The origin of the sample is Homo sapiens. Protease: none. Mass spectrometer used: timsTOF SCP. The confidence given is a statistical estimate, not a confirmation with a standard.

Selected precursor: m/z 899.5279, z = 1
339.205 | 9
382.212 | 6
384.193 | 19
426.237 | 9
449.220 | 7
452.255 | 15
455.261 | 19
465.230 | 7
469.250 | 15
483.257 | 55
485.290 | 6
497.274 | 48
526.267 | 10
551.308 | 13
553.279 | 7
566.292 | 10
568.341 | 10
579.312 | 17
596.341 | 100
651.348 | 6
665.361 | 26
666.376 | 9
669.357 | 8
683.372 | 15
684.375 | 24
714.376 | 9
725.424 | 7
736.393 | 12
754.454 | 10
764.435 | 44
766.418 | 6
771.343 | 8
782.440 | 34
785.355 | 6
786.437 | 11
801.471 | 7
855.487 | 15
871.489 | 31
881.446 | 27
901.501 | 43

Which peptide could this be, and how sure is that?
IPTNAVSVV
Confidence: 99%
Next best: none found

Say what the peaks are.
596.341 b6, 483.257 internal-PTNAV, 497.274 b5, 764.435 b8-H2O, 782.440 b8, 665.361 b7-H2O, 384.193 internal-PTNA, 579.312 b6-NH3, 683.372 b7, 786.437 y8, 568.341 a6, 754.454 a8, 426.237 b4, 666.376 b7-H2O 13C